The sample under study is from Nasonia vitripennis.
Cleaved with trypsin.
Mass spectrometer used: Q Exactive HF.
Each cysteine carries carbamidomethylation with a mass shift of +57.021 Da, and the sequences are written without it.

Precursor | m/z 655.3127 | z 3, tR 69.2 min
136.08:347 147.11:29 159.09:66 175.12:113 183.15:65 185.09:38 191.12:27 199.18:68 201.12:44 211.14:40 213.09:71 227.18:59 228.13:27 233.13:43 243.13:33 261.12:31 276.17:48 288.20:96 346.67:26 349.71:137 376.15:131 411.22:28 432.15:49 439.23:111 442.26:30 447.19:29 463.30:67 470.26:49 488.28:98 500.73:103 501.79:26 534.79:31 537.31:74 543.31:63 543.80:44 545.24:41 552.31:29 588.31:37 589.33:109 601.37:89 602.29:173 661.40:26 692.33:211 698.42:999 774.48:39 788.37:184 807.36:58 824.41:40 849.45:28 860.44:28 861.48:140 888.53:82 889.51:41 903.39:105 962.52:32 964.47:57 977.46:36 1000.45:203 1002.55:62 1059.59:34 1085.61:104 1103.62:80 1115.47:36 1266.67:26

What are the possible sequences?
FKELAPYDPDWYYTR
Conf.: 0.99
Close rivals: n/a

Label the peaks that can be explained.
  136.08 imm(Y)
  159.09 imm(W)
  175.12 y1
  276.17 b2
  376.15 PYD internal
  411.22 ELAP internal
  439.23 y3
  442.26 KELA internal
  447.19 APYD internal
  500.73 y7^2
  589.33 b5
  602.29 y4
  788.37 y5
  849.45 b7
  903.39 y6
  964.47 b8
  1000.45 y7
  1115.47 y8

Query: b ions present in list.
b2, b5, b7 and b8.

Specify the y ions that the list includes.
y1, y3, y4, y5, y6, y7 and y8.

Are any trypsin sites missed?
The missed-cleavage count is 1, with no cut after K2.

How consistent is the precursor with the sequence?
The m/z should be 655.3123 in theory, so the error is +0.5 ppm.